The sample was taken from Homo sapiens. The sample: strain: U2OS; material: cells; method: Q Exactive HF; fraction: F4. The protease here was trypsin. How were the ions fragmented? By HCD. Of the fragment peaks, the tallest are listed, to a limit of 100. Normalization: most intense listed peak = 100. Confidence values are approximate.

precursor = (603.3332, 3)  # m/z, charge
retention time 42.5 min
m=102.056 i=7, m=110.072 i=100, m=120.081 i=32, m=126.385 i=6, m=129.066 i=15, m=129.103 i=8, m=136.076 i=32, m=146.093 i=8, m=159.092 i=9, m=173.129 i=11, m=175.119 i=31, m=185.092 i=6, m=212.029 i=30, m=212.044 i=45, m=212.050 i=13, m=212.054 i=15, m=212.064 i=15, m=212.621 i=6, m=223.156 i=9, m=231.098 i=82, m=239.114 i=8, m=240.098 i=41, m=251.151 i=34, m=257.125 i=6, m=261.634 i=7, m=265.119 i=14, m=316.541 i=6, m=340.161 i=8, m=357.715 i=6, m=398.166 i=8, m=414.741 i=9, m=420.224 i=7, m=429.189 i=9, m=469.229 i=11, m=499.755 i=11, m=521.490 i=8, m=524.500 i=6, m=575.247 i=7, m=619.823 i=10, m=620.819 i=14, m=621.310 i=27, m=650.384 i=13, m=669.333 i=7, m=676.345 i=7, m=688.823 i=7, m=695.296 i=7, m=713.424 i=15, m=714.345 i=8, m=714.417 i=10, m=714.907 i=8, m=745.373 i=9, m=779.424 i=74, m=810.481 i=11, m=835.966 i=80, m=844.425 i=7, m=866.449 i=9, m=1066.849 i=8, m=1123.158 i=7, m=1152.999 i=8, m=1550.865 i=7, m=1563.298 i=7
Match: HLEEGRLYPPLNTIR (prob. 0.99)
Mods: none; Calculated mass: 1806.9741 Da; Precursor mass error: +2.0 ppm; Intensity explained: 41%; Backbone bonds with an ion: 7 of 14; Source protein: NADP-dependent malic enzyme (ME1, P48163); Protein positions: 493-507; Order not fixed by the main ion series: G5-Y8, P10-I14
Peak assignments: 102.056 imm(E), 110.072 imm(H), 136.076 imm(Y), 175.119 y1+, 223.156 a2+, 251.151 b2+, 499.755 b8++, 650.384 y11++, 713.424 y6+, 714.907 y12++, 779.424 y13++, 810.481 y7+, 835.966 y14++